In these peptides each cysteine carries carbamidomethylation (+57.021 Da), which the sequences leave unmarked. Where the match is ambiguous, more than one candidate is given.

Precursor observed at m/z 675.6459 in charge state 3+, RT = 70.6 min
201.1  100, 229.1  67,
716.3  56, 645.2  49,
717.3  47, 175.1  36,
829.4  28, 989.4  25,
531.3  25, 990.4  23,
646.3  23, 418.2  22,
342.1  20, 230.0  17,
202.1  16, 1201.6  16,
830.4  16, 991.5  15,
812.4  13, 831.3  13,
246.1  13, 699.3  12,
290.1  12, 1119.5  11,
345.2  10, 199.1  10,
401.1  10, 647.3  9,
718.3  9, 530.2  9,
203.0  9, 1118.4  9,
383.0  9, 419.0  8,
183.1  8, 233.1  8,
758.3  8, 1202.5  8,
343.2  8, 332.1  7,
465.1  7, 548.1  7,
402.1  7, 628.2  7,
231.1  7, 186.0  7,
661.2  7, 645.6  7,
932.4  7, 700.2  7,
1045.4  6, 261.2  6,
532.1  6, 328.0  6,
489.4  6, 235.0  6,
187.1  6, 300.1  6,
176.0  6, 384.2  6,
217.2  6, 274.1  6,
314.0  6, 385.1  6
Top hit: DLLFSDDTECLANLQDR
P(correct): 0.99
Modifications: only the fixed ones; Molecular formula: C84H133N23O33S; Theoretical neutral mass: 2023.9157 Da; Precursor error: +0.1 ppm; Bond coverage: 12 of 16; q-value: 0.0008; Measured neutral mass: 2023.916 Da; Order not fixed by the main ion series: D1-L2, S5-T8
Interpreted peaks: y(1) +R at 175.1, y(2) +D at 290.1, y(3) +Q at 418.2, y(4) +L at 531.3, y(5) +N at 645.2, y(6) +A at 716.3, y(7) +L at 829.4, y(8) +C at 989.4, y(9) +E at 1118.4, b(2) +DL at 229.1, b(3) +L at 342.1, b(4) +F at 489.4, y(3)-NH3 at 401.1, y(5)-NH3 at 628.2, y(6)-NH3 at 699.3, y(7)-NH3 at 812.4, a(2) at 201.1, y(3) 13C at 419.0, y(4) 13C at 532.1, y(6)-NH3 13C at 700.2, y(7) 13C at 830.4

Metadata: The proteins had been digested by trypsin. Peptides were fragmented with HCD. The fragment scans are low resolution (about ±0.5 m/z).